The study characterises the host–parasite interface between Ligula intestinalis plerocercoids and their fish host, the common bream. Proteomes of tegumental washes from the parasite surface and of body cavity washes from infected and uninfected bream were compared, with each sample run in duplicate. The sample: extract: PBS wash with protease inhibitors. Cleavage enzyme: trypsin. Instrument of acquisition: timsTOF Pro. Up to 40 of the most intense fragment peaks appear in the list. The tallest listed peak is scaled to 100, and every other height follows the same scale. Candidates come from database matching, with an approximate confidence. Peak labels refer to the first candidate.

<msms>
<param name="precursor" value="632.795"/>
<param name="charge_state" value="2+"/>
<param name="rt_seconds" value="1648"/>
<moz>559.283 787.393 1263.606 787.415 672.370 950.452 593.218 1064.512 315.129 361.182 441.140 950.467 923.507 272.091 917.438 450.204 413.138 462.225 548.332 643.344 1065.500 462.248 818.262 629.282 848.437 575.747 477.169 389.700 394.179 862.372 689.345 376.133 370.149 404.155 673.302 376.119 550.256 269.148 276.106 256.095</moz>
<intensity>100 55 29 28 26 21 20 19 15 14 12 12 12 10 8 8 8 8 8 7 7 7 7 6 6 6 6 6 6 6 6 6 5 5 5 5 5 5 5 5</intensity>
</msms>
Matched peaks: [(315.129, "b3"), (361.182, "y3"), (462.225, "y4"), (559.283, "y5"), (593.218, "b5"), (672.370, "y6"), (787.393, "y7"), (950.452, "y8")]
Best candidate: AENYDIPTADR
Confidence in the match: near certain
Close rivals: none in contention
Modifications: none
Backbone bonds with an ion: 6 of 10
Observed mass: 1263.575 Da
Order taken from the database: A1-N3, A9-R11